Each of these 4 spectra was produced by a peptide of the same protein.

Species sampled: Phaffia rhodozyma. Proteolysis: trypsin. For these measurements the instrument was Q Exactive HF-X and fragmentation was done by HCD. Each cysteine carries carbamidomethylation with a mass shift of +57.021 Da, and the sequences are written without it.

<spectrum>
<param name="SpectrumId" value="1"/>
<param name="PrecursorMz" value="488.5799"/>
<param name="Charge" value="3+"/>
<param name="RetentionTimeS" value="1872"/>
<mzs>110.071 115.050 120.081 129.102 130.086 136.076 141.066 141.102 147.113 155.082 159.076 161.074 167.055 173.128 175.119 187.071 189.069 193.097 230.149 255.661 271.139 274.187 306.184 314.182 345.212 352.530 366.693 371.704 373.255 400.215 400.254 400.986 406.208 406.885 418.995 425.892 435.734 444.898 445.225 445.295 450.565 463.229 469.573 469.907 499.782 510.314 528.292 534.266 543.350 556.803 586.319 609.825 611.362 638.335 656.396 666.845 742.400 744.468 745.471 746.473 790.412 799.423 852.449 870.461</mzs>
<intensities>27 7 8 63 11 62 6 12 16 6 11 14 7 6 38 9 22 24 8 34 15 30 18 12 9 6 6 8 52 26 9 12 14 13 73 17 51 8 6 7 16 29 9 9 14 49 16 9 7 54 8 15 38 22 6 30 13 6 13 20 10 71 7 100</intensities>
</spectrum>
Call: MGYK(gg)AGMTHVVR
Posterior probability: 0.99
Next best: none
Labelled peaks: 175.119: y_1; 274.187: y_2; 373.255: y_3; 510.314: y_4; 255.661: y_4^2+; 611.362: y_5; 306.184: y_5^2+; 742.400: y_6; 371.704: y_6^2+; 799.423: y_7; 400.215: y_7^2+; 870.461: y_8; 435.734: y_8^2+; 556.803: y_9^2+; 638.335: y_10^2+; 425.892: y_10^3+; 666.845: y_11^2+; 444.898: y_11^3+; 189.069: b_2; 852.449: y_8-H2O; 161.074: a_2; 314.182: int K(gg)A; 406.208: int YK(gg); 463.229: int GYK(gg); 534.266: int GYK(gg)A; 110.071: immonium H; 136.076: immonium Y

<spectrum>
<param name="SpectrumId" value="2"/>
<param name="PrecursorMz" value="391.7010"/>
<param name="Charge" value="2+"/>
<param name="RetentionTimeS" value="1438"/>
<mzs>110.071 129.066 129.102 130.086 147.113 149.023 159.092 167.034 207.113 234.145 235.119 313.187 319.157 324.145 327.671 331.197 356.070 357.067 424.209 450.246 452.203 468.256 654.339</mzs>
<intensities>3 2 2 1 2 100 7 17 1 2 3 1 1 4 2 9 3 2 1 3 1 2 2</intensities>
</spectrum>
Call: GAWHPSK
Posterior probability: 0.99
Next best: none
Labelled peaks: 147.113: y_1; 234.145: y_2; 331.197: y_3; 468.256: y_4; 654.339: y_5; 327.671: y_5^2+; 129.066: b_2; 452.203: b_4; 129.102: y_1-H2O; 130.086: y_1-NH3; 313.187: y_3-H2O; 450.246: y_4-H2O; 319.157: y_5-NH3^2+; 424.209: a_4; 110.071: immonium H; 159.092: immonium W

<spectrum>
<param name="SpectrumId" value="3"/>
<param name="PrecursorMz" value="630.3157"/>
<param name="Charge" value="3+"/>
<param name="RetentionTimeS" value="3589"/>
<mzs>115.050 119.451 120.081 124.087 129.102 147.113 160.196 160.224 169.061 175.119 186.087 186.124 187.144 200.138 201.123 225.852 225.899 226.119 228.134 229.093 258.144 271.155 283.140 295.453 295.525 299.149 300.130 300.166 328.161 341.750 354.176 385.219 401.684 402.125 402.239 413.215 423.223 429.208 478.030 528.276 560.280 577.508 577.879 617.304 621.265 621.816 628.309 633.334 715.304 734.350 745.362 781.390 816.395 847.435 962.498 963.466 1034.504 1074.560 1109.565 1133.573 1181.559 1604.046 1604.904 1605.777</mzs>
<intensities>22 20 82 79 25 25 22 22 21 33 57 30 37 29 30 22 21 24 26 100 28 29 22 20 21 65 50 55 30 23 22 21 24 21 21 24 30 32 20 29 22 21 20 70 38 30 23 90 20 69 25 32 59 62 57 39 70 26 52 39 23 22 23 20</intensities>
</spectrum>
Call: GGNVADK(gg)VAFAQGHFEK
Posterior probability: 0.99
Next best: none
Labelled peaks: 147.113: y_1; 423.223: y_3; 560.280: y_4; 617.304: y_5; 745.362: y_6; 816.395: y_7; 963.466: y_8; 1034.504: y_9; 1133.573: y_10; 781.390: y_13^2+; 115.050: b_2; 229.093: b_3; 328.161: b_4; 129.102: y_1-H2O; 258.144: y_2-H2O; 628.309: b_12-NH3^2+; 300.166: a_4; 429.208: int ADK(gg); 528.276: int VADK(gg); 120.081: immonium F

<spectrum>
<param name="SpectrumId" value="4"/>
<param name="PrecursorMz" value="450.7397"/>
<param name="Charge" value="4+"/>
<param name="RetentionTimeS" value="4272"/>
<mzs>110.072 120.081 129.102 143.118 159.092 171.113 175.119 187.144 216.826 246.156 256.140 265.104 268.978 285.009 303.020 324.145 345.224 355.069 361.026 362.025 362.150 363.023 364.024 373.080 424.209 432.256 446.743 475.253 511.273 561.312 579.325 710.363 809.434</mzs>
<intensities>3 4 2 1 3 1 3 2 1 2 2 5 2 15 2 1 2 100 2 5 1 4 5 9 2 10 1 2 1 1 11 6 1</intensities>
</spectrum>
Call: IGAWHPSK(gg)VMFSVAR
Posterior probability: 0.99
Next best: none
Labelled peaks: 175.119: y_1; 246.156: y_2; 345.224: y_3; 432.256: y_4; 579.325: y_5; 710.363: y_6; 809.434: y_7; 171.113: b_2; 561.312: y_5-H2O; 143.118: a_2; 110.072: immonium H; 120.081: immonium F; 159.092: immonium W

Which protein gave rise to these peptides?
60s ribosomal protein l3 (A0A0F7SSD0).

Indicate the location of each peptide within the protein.
MGYKAGMTHVVR (47-58), GGNVADKVAFAQGHFEK (186-202), IGAWHPSKVMFSVAR (253-267), GAWHPSK (254-260).

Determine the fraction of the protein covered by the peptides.
Coverage: 44 of 388 residues, 11%.